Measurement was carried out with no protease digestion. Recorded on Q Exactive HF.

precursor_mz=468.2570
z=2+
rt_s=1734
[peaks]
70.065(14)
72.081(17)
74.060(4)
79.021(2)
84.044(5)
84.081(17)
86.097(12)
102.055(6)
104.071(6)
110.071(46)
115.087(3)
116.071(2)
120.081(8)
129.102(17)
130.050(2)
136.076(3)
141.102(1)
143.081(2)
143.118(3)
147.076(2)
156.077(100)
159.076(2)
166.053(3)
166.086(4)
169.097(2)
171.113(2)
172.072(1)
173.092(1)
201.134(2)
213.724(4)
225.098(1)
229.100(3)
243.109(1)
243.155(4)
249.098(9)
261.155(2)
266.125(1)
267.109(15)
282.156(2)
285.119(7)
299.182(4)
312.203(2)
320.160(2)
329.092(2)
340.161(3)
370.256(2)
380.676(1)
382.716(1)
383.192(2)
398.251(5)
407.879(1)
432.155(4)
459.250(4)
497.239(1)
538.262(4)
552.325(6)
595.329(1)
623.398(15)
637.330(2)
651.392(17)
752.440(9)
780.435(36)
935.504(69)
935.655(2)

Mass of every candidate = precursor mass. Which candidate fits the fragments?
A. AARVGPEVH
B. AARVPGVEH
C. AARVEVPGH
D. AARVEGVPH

Final answer: B, AARVPGVEH.

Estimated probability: 99%
Annotated peaks: y(1) +H (156.077); y(2) +E (285.119); y(5) +PGV (538.262); y(6) +V (637.330); b(2) +AA (143.081); b(3) +R (299.182); b(4) +V (398.251); b(6) +PG (552.325); b(7) +V (651.392); b(8) +E (780.435); y(2)-H2O (267.109); b(3)-NH3 (282.156); a(2) (115.087); a(4) (370.256); a(7) (623.398); a(8) (752.440); parent-H2O(2+) (459.250); parent (935.504); PGVE internal (383.192); immonium P (70.065); immonium V (72.081); immonium E-H2O (84.044); immonium E (102.055); immonium H (110.071)